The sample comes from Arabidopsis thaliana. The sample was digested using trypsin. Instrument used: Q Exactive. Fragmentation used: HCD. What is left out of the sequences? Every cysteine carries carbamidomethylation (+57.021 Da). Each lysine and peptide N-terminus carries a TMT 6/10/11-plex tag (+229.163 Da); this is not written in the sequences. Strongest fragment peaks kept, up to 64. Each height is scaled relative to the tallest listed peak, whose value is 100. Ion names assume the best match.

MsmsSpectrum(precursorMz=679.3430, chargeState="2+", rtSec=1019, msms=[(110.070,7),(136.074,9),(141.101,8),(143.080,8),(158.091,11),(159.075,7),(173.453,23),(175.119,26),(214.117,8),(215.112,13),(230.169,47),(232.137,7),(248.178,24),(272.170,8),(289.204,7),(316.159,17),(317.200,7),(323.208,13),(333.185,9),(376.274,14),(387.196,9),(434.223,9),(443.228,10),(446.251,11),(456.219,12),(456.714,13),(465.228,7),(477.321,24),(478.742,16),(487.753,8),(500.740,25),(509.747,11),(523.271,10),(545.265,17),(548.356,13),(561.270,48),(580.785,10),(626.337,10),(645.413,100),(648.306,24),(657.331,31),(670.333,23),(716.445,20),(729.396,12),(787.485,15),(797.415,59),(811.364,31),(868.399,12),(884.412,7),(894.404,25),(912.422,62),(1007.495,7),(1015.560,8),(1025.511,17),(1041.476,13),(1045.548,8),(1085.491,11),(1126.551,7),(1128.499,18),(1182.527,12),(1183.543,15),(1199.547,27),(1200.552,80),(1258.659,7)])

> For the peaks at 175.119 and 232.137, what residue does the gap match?
They sit 57.018 apart, and that matches glycine (G) (residue mass 57.021).

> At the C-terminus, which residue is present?
R, arginine.

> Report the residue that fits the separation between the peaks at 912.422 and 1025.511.
Difference 113.089, in line with leucine or isoleucine (L/I) (residue mass 113.084).

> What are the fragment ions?
136.074	immonium Y
158.091	y1-NH3
175.119	y1
215.112	y2-NH3
230.169	intact tag
232.137	y2
289.204	a1
316.159	y3-NH3
317.200	b1
333.185	y3
446.251	b2
561.270	b3
648.306	b4
670.333	precursor-H2O++
797.415	y7
811.364	b5
894.404	b6-H2O
912.422	b6
1007.495	b7-H2O
1025.511	b7
1041.476	y9
1126.551	b8

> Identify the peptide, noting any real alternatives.
SEDSYTITGR
Conf.: 99%

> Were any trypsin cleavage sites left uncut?
Missed sites: 0.

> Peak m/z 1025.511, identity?
The ion b7 gives the peak at m/z 1025.511; it corresponds to the first 7 residues (SEDSYTI), charge 1+.

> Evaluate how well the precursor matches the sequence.
Error in ppm: -0.7 (calculated m/z 679.3435).